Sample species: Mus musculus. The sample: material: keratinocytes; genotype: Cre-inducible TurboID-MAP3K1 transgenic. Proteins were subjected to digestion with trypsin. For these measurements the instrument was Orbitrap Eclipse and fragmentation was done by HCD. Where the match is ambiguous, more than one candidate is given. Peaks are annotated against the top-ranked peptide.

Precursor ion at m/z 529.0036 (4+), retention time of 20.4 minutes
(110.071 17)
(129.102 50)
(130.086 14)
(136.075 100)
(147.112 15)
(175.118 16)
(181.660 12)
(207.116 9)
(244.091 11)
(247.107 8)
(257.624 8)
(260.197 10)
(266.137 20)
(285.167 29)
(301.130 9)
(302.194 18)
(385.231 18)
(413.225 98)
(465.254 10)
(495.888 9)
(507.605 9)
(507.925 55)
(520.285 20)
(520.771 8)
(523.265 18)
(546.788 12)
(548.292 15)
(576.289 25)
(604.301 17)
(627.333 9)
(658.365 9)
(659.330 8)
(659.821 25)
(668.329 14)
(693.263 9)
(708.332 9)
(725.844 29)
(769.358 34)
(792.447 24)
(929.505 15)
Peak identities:
147.112: y1 +K
260.197: y2 +L
792.447: y7
929.505: y8 +H
465.254: y8(2+)
546.788: y9(2+) +Y
604.301: y10(2+) +D
668.329: y11(2+) +Q
725.844: y12(2+) +D
769.358: y13(2+) +S
285.167: b2 +RQ
413.225: b3 +Q
207.116: b3(2+)
576.289: b4 +Y
129.102: y1-H2O
130.086: y1-NH3
659.330: y11-H2O(2+)
659.821: y11-NH3(2+)
385.231: a3
548.292: a4
244.091: int(DQ)
301.130: int(YH)
110.071: imm. H
136.075: imm. Y
Best hit: RQQYSDQDYHSSTEKLK 99%
Modified residues: none; Bonds covered: 11 of 16; From protein: Tight junction protein 2 (Tjp2, Q9Z0U1); Location: 400-416; Order taken from the database: R1-Q2, S11-K15